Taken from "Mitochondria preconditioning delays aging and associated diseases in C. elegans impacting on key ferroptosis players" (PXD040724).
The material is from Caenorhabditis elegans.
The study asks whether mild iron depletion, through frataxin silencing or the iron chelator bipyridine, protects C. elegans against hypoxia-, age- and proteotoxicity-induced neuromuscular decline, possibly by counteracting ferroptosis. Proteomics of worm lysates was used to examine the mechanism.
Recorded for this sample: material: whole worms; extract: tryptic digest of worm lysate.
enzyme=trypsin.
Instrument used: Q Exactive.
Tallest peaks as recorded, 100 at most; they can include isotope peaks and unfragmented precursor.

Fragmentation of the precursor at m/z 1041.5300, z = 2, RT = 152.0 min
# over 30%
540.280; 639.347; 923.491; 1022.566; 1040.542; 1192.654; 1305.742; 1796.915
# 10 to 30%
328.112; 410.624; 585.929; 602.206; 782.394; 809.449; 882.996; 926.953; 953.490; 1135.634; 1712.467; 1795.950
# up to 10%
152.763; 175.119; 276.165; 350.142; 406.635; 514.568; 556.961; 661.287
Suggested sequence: ASQPDDYLGIVNGLVYTTR [99%]
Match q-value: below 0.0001
Species: Caenorhabditis elegans
Order not shown by the fragments: A1-Q3, P4-Y7, G13-L14, Y16-T17
Matched peaks: y1 175.12, y2 276.17, PDD internal 328.11, y4 540.28, y5 639.35, y7 809.45, y8 923.49, y17-H2O^2 953.49, y9 1022.57, y10 1135.63, y11 1192.65, y12 1305.74, y16 1795.95